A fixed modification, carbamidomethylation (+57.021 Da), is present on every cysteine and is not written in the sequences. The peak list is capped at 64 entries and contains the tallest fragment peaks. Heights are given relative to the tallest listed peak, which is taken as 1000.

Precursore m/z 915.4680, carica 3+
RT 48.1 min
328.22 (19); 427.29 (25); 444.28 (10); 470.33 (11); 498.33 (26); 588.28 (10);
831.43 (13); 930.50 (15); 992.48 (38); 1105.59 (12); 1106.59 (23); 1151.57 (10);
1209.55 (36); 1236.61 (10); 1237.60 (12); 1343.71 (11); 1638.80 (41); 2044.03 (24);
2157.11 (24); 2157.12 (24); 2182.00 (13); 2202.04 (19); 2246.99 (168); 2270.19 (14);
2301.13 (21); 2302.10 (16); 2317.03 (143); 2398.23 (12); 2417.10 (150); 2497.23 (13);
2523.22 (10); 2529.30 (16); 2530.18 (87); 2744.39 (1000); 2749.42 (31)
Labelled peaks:
* 444.28 = y4
* 1106.59 = y10
* 2044.03 = y18
* 2157.11 = y19
* 2270.19 = y20
* 2398.23 = y22
* 2529.30 = y23
* 588.28 = b6
* 1638.80 = b15
* 2202.04 = b20
* 2301.13 = b21
* 2497.23 = b23
* 2744.39 = p
Proposed sequence: TNMGAIIHYTAINTHPGFFN[Deamidated]VPVTK
Match probability: 55%
Other candidates: TNMGAIIHYTAIN[Deamidated]THPGFFNVPVTK 25%
Localization is not certain.

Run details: Source species: Chryseobacterium nematophagum. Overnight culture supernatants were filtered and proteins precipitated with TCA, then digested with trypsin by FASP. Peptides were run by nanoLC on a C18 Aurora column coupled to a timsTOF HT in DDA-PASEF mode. Sample conditions: material: culture supernatant (secreted proteins); genotype: wild type; time: overnight culture; extract: TCA precipitation. The digesting enzyme was trypsin. Measurements were performed with timsTOF HT as the instrument.